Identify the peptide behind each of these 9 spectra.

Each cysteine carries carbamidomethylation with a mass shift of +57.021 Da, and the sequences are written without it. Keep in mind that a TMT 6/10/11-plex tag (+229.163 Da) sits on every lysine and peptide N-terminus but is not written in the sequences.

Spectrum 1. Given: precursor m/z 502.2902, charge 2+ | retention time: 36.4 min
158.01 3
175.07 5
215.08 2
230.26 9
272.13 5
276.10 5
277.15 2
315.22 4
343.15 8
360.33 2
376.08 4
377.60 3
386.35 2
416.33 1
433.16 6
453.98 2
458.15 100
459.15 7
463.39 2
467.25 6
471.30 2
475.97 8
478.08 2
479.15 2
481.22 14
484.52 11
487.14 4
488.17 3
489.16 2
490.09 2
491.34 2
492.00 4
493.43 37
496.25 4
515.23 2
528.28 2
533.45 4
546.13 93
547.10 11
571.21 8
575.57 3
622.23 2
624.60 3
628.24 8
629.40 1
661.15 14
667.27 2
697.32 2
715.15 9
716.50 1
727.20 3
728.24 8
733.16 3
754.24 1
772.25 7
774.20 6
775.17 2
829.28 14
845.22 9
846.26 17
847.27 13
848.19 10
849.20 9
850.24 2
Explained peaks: 175.07 (y1 +R), 376.08 (y4 +SGG), 433.16 (y5 +G), 546.13 (y6 +L), 661.15 (y7 +D), 343.15 (b1 +L), 458.15 (b2 +D), 571.21 (b3 +L), 628.24 (b4 +G), 715.15 (b5 +S), 772.25 (b6 +G), 829.28 (b7 +G), 158.01 (y1-17), 754.24 (b6-18), 315.22 (a1), 493.43 (p-18^2+), 459.15 (b2 13C), 547.10 (y6 13C), 629.40 (b4 13C)
First choice: LDLGSGGR (0.99)

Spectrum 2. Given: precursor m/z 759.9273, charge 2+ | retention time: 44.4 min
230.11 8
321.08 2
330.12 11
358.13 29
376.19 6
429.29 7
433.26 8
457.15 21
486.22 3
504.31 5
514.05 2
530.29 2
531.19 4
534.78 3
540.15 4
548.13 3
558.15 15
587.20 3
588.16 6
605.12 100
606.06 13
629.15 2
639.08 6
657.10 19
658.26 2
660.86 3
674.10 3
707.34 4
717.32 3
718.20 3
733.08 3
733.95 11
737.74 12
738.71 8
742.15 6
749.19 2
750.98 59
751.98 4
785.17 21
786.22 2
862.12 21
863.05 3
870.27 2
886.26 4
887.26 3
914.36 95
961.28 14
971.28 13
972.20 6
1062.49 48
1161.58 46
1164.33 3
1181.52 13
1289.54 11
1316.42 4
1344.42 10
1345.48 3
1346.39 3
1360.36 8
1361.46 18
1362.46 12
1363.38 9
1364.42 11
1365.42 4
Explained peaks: 548.13 (y4), 605.12 (y5 +G), 733.95 (y6 +E), 862.12 (y7 +Q), 961.28 (y8 +V), 1062.49 (y9 +T), 1161.58 (y10 +V), 358.13 (b1 +Q), 457.15 (b2 +V), 558.15 (b3 +T), 657.10 (b4 +V), 785.17 (b5 +Q), 914.36 (b6 +E), 971.28 (b7 +G), 1181.52 (b9 +PL), 1344.42 (b10 +Y), 321.08 (y2-17), 531.19 (y4-17), 587.20 (y5-18), 588.16 (y5-17), 540.15 (b3-18), 639.08 (b4-18), 1164.33 (b9-17), 330.12 (a1), 429.29 (a2), 629.15 (a4), 886.26 (a6), 750.98 (p-18^2+), 606.06 (y5 13C), 658.26 (b4 13C), 786.22 (b5 13C), 863.05 (y7 13C), 972.20 (b7 13C), 1345.48 (b10 13C)
First choice: QVTVQEGPLYR (0.99)

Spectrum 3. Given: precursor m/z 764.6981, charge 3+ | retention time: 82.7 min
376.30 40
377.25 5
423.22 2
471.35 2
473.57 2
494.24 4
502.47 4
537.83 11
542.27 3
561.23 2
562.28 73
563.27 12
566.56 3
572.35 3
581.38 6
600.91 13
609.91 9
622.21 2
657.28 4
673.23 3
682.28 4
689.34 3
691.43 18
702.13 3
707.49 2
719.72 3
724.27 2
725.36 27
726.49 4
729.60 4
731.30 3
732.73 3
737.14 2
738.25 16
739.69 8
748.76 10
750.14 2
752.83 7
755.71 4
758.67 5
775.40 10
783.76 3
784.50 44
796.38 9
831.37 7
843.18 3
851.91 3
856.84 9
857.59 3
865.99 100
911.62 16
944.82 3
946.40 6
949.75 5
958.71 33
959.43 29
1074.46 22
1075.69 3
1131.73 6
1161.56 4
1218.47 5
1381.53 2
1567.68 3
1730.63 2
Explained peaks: 376.30 (y1 +K), 562.28 (y2 +W), 725.36 (y3 +Y), 796.38 (y4 +A), 911.62 (y5 +D), 731.30 (y11^2+), 831.37 (b6), 946.40 (b7 +D), 1161.56 (b10 +GAS), 581.38 (b10^2+), 1381.53 (b12 +GY), 691.43 (b12^2+), 748.76 (b13^2+ +D), 1567.68 (b14 +A), 784.50 (b14^2+), 1730.63 (b15 +Y), 865.99 (b15^2+), 958.71 (b16^2+ +W), 572.35 (b10-18^2+), 682.28 (b12-18^2+), 739.69 (b13-18^2+), 775.40 (b14-18^2+), 856.84 (b15-18^2+), 537.83 (b9^2+ or y6^2+), 600.91 (b11-18^2+ or y8-18^2+), 609.91 (y8^2+ or b11^2+), 1074.46 (b9 or y6), 377.25 (y1 13C), 563.27 (y2 13C), 726.49 (y3 13C)
First choice: QTGGEEDGASGYDAYWK (0.99)

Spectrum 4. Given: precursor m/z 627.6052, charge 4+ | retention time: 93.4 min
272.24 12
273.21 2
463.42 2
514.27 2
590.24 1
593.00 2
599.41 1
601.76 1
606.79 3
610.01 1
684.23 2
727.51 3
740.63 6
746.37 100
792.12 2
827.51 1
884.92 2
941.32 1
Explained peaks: 272.24 (y2 +PR), 792.12 (y12^2+), 884.92 (y14^2+ +NA), 514.27 (b3 +GNL), 740.63 (b5 +LI), 746.37 (b17^3+)
First choice: GNLLINAESGLLSHDKDPR (0.90)

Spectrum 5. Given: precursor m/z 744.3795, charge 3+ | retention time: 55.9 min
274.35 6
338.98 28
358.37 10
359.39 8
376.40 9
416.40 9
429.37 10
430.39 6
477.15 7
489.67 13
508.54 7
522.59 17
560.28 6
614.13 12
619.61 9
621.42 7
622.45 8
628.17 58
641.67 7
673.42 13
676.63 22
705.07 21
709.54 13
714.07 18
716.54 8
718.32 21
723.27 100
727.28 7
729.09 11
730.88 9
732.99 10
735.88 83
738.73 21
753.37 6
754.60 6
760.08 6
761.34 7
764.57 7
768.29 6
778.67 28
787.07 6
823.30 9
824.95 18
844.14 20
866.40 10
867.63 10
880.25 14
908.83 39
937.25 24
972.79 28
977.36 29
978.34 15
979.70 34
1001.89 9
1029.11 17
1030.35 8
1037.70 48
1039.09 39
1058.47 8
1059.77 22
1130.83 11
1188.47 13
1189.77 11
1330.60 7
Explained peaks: 416.40 (y3 +QLR), 823.30 (y6 +FME), 880.25 (y7 +G), 977.36 (y8 +P), 489.67 (y8^2+), 1188.47 (y10 +PN), 937.25 (y16^2+), 628.17 (b9^2+), 676.63 (b10^2+ +P), 705.07 (b11^2+ +G), 778.67 (b12^2+ +F), 844.14 (b13^2+ +M), 908.83 (b14^2+ +E), 972.79 (b15^2+ +Q), 1029.11 (b16^2+ +L), 1330.60 (y11-18), 753.37 (b5-17), 866.40 (b6-17), 978.34 (y8 13C)
First choice: EARPSICPNPGFMEQLR (0.99)

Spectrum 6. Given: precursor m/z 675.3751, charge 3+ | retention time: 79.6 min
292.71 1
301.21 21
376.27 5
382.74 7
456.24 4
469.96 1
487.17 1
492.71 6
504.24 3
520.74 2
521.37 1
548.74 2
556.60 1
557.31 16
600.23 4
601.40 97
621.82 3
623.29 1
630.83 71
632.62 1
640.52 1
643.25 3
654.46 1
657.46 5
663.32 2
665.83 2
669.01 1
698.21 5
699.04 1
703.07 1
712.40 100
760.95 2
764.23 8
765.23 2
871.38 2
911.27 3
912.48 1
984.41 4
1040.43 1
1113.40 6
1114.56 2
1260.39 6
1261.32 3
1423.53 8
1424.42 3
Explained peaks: 376.27 (y1 +K), 504.24 (y2 +Q), 601.40 (y3 +P), 764.23 (y4 +Y), 382.74 (y4^2+), 911.27 (y5 +F), 456.24 (y5^2+), 1040.43 (y6 +E), 520.74 (y6^2+), 663.32 (y9^2+ +NGI), 871.38 (b6), 984.41 (b7 +I), 492.71 (b7^2+), 1113.40 (b8 +E), 557.31 (b8^2+), 1260.39 (b9 +F), 630.83 (b9^2+), 621.82 (b9-18^2+), 301.21 (y3^2+ or b3^2+), 712.40 (y10^2+ or b10^2+), 1423.53 (b10 or y10), 765.23 (y4 13C), 1114.56 (b8 13C), 1261.32 (b9 13C)
First choice: ELEVNGIEFYPQK (0.99)

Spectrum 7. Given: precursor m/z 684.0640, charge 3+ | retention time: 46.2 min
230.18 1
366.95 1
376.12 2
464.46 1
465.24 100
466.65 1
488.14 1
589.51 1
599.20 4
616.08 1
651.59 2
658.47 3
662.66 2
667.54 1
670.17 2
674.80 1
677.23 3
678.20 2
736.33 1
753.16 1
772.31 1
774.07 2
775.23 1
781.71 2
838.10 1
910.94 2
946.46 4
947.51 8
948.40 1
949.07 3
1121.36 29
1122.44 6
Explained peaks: 465.24 (y4^2+), 488.14 (b2 +EE), 1121.36 (b8), 599.20 (y7-18^2+), 1122.44 (b8 13C)
First choice: EEFTVNGDPVKK (0.99)

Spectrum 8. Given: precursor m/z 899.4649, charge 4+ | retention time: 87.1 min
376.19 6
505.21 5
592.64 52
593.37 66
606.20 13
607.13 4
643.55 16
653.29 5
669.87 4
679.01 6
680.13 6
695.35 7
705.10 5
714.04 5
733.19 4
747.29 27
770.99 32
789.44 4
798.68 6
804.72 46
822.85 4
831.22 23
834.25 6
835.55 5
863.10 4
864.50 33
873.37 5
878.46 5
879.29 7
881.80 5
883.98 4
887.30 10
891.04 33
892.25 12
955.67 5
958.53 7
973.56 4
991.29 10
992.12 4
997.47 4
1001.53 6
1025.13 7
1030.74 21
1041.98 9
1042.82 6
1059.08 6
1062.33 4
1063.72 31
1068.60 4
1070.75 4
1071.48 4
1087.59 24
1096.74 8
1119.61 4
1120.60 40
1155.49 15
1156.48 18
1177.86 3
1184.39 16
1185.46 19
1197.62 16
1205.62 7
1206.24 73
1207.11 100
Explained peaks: 376.19 (y1 +K), 505.21 (y2 +E), 606.20 (y3 +T), 834.25 (y5 +EV), 891.04 (y6 +G), 1087.59 (y8 +PV), 1184.39 (y9 +P), 592.64 (y9^2+), 643.55 (y10^2+ +T), 887.30 (b6), 958.53 (b7 +A), 1041.98 (b17^2+), 1155.49 (b20^2+ +GVA), 1206.24 (b21^2+ +T), 607.13 (y3 13C)
First choice: SPSWISASMTEPLEHAEGVATPPVGEVTEK (0.90)

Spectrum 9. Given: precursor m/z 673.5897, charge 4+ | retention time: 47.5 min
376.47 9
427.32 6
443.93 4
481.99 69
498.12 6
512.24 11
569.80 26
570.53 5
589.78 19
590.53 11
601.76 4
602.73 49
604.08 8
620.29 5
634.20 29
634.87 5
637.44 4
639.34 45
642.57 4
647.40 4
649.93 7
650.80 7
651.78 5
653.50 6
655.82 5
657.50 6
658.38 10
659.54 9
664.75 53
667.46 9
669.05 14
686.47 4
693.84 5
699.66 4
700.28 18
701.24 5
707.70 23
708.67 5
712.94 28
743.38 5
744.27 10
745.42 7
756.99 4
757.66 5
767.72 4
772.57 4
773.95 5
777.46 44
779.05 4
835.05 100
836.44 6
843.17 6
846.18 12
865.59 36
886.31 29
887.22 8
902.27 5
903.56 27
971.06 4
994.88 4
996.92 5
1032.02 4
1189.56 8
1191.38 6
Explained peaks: 376.47 (y1 +K), 481.99 (y6^2+), 639.34 (y9^2+ +VTD), 712.94 (y10^2+ +F), 777.46 (y11^2+ +E), 835.05 (y12^2+ +D), 903.56 (y13^2+ +H), 602.73 (y13^3+), 664.75 (y14^3+ +W), 1032.02 (y15^2+ +A), 700.28 (b5), 886.31 (b6 +W), 512.24 (b7^2+ +H), 569.80 (b8^2+ +D), 634.20 (b9^2+ +E), 707.70 (b10^2+ +F), 865.59 (b13^2+ +VTD), 686.47 (y4-17), 427.32 (b2-18), 589.78 (y8^2+ or y3), 701.24 (b5 13C), 887.22 (b6 13C)
First choice: TNSPAWHDEFVTDVCNGRK (0.99)

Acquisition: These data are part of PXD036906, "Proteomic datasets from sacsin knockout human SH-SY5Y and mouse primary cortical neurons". Species sampled: Mus musculus. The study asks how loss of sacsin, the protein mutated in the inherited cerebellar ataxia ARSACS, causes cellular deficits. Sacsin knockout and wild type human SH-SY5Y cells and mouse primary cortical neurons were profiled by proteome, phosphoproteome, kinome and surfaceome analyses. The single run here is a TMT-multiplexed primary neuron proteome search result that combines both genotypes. The protease used was trypsin. The fragments were produced by CID. The fragment scans are low resolution (about ±0.5 m/z).